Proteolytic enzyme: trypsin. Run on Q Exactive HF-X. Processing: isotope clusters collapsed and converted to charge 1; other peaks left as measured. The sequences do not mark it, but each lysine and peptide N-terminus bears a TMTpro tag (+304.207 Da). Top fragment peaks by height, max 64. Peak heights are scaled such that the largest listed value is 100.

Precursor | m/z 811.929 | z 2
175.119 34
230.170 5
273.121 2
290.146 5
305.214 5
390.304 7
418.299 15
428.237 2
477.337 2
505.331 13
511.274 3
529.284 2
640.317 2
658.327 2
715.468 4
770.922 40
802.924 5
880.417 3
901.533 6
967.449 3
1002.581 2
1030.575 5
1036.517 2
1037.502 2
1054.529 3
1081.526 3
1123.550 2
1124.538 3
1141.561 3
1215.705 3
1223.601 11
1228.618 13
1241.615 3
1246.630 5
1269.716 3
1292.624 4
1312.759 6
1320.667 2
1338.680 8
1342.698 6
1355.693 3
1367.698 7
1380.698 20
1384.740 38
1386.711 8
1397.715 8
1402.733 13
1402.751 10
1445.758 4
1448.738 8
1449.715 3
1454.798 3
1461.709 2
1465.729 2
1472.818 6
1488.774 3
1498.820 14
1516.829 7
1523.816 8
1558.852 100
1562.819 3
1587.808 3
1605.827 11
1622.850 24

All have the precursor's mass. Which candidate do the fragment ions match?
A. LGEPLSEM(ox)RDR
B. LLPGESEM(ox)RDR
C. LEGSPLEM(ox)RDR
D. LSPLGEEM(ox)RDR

D, that is, LSPLGEEM(ox)RDR. Matched b and y ions by option: 6 for A, 6 for B, 6 for C and 8 for D.

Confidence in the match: almost certain, 99%
Annotation:
175.119  y1
290.146  y2
418.299  b1
505.331  b2
715.468  b4
901.533  b6
1030.575  b7
1448.738  b10
273.121  y2-NH3
428.237  y3-H2O
529.284  y4-CH4SO
658.327  y5-CH4SO
1054.529  y9-CH4SO
1141.561  y10-CH4SO
1269.716  b9-CH4SO
1384.740  b10-CH4SO
390.304  a1
477.337  a2
1002.581  a7
802.924  precursor-H2O++
1622.850  precursor
305.214  tag ion